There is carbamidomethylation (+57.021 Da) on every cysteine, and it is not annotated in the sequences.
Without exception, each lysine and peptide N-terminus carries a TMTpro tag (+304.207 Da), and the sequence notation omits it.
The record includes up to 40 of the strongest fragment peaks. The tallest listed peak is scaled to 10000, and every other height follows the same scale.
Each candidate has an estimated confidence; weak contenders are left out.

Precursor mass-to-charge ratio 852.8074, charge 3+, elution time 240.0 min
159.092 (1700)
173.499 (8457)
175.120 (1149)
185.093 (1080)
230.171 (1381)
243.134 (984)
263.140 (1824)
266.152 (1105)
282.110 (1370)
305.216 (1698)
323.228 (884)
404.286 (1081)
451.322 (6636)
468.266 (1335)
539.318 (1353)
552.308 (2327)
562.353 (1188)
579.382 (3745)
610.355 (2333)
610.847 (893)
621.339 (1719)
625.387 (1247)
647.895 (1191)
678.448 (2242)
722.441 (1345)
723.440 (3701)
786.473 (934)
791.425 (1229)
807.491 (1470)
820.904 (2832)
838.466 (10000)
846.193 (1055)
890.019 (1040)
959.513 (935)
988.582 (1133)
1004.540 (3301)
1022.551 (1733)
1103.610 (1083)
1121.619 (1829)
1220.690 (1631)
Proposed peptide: YAAIDPSVVSAEELEVQK - 99%
Mods: only the fixed ones | Formula: C102[13C]14H188N22[15N]4O37 | Theoretical neutral mass: 2555.3980 Da | Precursor mass error: +0.9 ppm | Matched intensity: 55% | Cleavages seen: 11 of 17 | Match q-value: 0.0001 | Protein: Maspardin (Spg21, Q9CQC8) | Location: 281-298 | Species: Mus musculus | Observed mass: 2555.400 Da | Order not fixed by the main ion series: Y1-A2, P6-S7, S10-L14
Annotated peaks:
185.093,internal-PS
243.134,internal-EL
305.216,whole tag
451.322,y1
539.318,b2
562.353,y2-NH3
579.382,y2
610.355,b3
678.448,y3
723.440,b4
807.491,y4
838.466,b5
1004.540,b7-H2O
1022.551,b7
1103.610,b8-H2O
1121.619,b8
1220.690,b9

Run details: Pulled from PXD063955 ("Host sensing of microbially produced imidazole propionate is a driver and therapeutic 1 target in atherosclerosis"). Sampled organism(s): Mus musculus. The proteins underwent trypsin digestion. These are HCD spectra acquired on Orbitrap Fusion.